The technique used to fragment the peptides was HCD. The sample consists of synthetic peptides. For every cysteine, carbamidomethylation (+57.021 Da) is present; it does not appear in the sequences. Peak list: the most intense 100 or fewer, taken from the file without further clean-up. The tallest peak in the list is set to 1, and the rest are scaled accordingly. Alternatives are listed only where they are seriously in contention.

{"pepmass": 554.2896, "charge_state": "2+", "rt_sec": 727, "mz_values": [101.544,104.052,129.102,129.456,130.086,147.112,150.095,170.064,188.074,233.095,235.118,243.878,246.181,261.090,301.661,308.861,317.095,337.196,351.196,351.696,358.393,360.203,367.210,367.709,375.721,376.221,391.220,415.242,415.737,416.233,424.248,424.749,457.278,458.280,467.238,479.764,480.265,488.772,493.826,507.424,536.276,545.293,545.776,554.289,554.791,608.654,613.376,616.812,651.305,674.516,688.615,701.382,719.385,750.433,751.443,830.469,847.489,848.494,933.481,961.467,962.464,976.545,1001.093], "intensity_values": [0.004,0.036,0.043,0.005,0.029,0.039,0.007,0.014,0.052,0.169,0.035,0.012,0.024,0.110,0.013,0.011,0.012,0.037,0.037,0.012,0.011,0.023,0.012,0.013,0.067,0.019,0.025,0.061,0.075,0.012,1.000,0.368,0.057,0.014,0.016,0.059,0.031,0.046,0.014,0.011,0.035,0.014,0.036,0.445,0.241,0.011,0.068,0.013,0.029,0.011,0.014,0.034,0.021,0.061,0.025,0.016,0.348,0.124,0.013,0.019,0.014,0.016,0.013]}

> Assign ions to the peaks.
| m/z | ion |
|---|---|
| 147.112 | y1 |
| 246.181 | y2 |
| 457.278 | y4 |
| 613.376 | y5 |
| 750.433 | y6 |
| 375.721 | y6++ |
| 847.489 | y7 |
| 424.248 | y7++ |
| 976.545 | y8 |
| 488.772 | y8++ |
| 261.090 | b2 |
| 651.305 | b5 |
| 961.467 | b8 |
| 129.102 | y1-H2O |
| 130.086 | y1-NH3 |
| 367.210 | y6-NH3++ |
| 830.469 | y7-NH3 |
| 415.737 | y7-NH3++ |
| 479.764 | y8-H2O++ |
| 233.095 | a2 |
| 545.776 | prec-NH3++ |
| 554.289 | prec++ |
| 235.118 | int. PH |
| 391.220 | int. PHR |
| 701.382 | int. PHRPNV |
| 104.052 | Imm-M |
| 376.221 | y6++ M+1 |
| 424.749 | y7++ M+1 |
| 458.280 | y4 M+1 |
| 480.265 | y8-H2O++ M+1 |
| 554.791 | prec++ M+1 |
| 751.443 | y6 M+1 |
| 848.494 | y7 M+1 |
| 962.464 | b8 M+1 |

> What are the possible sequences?
  MEPHRPNVK, confident

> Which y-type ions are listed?
y1, y2, y4, y5, y6, y7 and y8.